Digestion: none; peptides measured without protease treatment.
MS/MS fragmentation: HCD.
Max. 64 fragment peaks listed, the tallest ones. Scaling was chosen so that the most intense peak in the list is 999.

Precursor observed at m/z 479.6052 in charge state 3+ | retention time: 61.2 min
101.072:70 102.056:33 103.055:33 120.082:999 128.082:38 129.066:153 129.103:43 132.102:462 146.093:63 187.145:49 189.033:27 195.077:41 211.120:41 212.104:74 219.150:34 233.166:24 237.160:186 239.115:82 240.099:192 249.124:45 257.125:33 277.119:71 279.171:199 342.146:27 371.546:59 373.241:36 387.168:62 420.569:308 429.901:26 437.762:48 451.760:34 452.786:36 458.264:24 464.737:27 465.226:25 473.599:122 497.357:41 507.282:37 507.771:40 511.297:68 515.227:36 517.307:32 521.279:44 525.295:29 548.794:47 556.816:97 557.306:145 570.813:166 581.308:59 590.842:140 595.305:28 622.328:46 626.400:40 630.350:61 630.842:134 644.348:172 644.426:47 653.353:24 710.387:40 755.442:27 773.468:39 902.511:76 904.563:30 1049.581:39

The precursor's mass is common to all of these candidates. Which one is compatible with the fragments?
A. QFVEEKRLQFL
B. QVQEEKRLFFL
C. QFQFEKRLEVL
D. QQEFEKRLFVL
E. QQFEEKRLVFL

E fits best. How many b and y ions does each candidate match? 3 for A, 3 for B, 3 for C, 6 for D and 8 for E.

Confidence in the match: 99%
Annotated peaks: 132.102: y1, 279.171: y2, 904.563: y7, 452.786: y7^2+, 517.307: y8^2+, 590.842: y9^2+, 257.125: b2, 653.353: b10^2+, 239.115: b2-H2O, 240.099: b2-NH3, 387.168: b3-NH3, 515.227: b4-H2O, 464.737: b7-H2O^2+, 465.226: b7-NH3^2+, 521.279: b8-H2O^2+, 570.813: b9-H2O^2+, 644.348: b10-H2O^2+, 101.072: a1, 473.599: prec-H2O^3+, 249.124: FE-CO internal, 277.119: FE internal, 497.357: KRLV internal, 102.056: immonium E, 120.082: immonium F